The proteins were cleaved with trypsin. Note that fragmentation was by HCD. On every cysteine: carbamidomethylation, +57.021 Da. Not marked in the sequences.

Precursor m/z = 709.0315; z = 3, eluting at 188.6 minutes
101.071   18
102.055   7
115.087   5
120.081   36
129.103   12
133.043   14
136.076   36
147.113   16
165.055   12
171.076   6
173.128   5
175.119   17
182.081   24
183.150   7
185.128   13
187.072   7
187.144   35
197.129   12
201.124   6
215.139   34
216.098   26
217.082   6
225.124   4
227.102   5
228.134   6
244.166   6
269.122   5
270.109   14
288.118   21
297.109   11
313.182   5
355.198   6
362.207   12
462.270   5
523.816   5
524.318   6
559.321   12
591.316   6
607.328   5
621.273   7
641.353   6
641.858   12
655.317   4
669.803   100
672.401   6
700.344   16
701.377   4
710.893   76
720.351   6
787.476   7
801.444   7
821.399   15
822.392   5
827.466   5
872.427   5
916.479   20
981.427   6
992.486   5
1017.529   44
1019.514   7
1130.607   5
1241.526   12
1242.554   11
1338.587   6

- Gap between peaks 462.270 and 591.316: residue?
  The residue matching the gap of 129.046 is glutamate (E), residue mass 129.043.

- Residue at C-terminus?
  R = arginine.

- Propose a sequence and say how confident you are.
  TLFVLNVPPYCTEESLSR (99%)

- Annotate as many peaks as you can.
  m/z 102.055: immonium E
m/z 120.081: immonium F
m/z 133.043: immonium C(cam)
m/z 136.076: immonium Y
m/z 175.119: y1
m/z 187.144: a2
m/z 197.129: b2-H2O
m/z 215.139: b2
m/z 362.207: b3
m/z 462.270: y4
m/z 591.316: y5
m/z 621.273: y10 2+
m/z 669.803: y11 2+
m/z 720.351: y6
m/z 787.476: b7
m/z 821.399: y7
m/z 981.427: y8
m/z 1241.526: y10
m/z 1338.587: y11